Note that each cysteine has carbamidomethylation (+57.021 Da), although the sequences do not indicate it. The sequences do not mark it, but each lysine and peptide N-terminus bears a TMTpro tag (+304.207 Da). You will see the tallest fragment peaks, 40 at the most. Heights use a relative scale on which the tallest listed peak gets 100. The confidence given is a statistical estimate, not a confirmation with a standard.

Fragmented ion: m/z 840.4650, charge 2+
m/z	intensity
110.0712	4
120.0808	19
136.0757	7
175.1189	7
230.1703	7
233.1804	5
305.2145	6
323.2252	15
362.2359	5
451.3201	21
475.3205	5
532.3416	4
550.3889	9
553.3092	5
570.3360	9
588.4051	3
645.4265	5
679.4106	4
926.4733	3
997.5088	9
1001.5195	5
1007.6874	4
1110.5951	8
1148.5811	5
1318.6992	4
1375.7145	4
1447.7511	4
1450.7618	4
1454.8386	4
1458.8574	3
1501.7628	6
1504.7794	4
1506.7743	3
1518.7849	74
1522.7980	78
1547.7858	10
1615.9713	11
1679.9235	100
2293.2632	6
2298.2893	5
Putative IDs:
1) GGLFCSALPGAGLR - 0.98
Precursor mass error: +0.3 ppm
Share of listed intensity explained: 39%
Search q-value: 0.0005
Order taken from the database: G2-L3, C5-S6, P9-L13
Assignments: 120.0808 -> immonium F; 175.1189 -> y1; 305.2145 -> intact tag; 362.2359 -> b1; 532.3416 -> b3; 553.3092 -> y6-NH3; 570.3360 -> y6; 679.4106 -> b4; 926.4733 -> b6; 997.5088 -> b7; 1001.5195 -> y10; 1110.5951 -> b8; 1148.5811 -> y11; 1318.6992 -> y13; 1679.9235 -> prec

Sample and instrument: Sampled organism(s): Rattus norvegicus. The sample: material: hippocampus; time: aged (70 weeks old at start); tmt mix: ethanol gavage and water gavage rats; fraction: 5. Proteolysis: trypsin. Analysis was carried out on Q Exactive HF.